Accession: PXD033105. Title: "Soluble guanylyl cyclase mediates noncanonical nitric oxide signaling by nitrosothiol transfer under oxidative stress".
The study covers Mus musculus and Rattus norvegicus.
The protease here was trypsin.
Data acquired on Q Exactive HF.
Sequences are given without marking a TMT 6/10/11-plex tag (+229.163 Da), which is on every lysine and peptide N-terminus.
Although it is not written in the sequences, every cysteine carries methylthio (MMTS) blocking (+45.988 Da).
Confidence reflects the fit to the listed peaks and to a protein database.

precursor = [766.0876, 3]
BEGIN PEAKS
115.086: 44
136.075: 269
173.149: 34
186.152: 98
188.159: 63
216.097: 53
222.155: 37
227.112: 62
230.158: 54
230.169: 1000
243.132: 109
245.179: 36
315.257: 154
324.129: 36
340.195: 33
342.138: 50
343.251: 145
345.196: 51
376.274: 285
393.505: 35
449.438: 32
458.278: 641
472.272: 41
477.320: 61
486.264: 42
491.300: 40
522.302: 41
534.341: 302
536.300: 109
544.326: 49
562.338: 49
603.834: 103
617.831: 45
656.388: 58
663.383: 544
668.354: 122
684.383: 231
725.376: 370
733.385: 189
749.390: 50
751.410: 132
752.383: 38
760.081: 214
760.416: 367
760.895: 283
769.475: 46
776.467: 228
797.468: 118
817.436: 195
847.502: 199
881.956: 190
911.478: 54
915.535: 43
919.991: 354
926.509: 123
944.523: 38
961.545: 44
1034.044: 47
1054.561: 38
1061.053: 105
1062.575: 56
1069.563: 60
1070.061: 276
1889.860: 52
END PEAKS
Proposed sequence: IDSRLEQYTNAIEGTK
ID confidence: 0.99
Could also be: -
PTMs: only the fixed ones
Calculated monoisotopic mass: 2295.2476 Da
Mass error: -2.9 ppm
Explained intensity: 78%
Cleavages seen: 12 of 15
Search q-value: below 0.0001
Neutral mass: 2295.241 Da
Order not fixed by the main ion series: S3-E6
Interpreted peaks:
BEGIN PEAKS
115.086: 44 (?)
136.075: 269 (imm Y)
173.149: 34 (?)
186.152: 98 (?)
188.159: 63 (?)
216.097: 53 (int(TN))
222.155: 37 (?)
227.112: 62 (?)
230.158: 54 (y2-H2O 2+)
230.169: 1000 (cleaved tag)
243.132: 109 (int(LE))
245.179: 36 (?)
315.257: 154 (a1)
324.129: 36 (?)
340.195: 33 (?)
342.138: 50 (?)
343.251: 145 (b1)
345.196: 51 (?)
376.274: 285 (y1)
393.505: 35 (?)
449.438: 32 (?)
458.278: 641 (b2)
472.272: 41 (b6 2+)
477.320: 61 (y2)
486.264: 42 (int(SRLE))
491.300: 40 (?)
522.302: 41 (?)
534.341: 302 (y3)
536.300: 109 (b7 2+)
544.326: 49 (?)
562.338: 49 (?)
603.834: 103 (?)
617.831: 45 (b8 2+)
656.388: 58 (?)
663.383: 544 (y4)
668.354: 122 (b9 2+)
684.383: 231 (b4-NH3)
725.376: 370 (b10 2+)
733.385: 189 (?)
749.390: 50 (?)
751.410: 132 (?)
752.383: 38 (b11-NH3 2+)
760.081: 214 (precursor-H2O 3+)
760.416: 367 (precursor-NH3 3+)
760.895: 283 (b11 2+)
769.475: 46 (?)
776.467: 228 (y5)
797.468: 118 (b5-NH3)
817.436: 195 (b12 2+)
847.502: 199 (y6)
881.956: 190 (b13 2+)
911.478: 54 (y14-NH3 2+)
915.535: 43 (?)
919.991: 354 (y14 2+)
926.509: 123 (b6-NH3)
944.523: 38 (y7-NH3)
961.545: 44 (y7)
1034.044: 47 (?)
1054.561: 38 (b7-NH3)
1061.053: 105 (?)
1062.575: 56 (?)
1069.563: 60 (?)
1070.061: 276 (?)
1889.860: 52 (?)
END PEAKS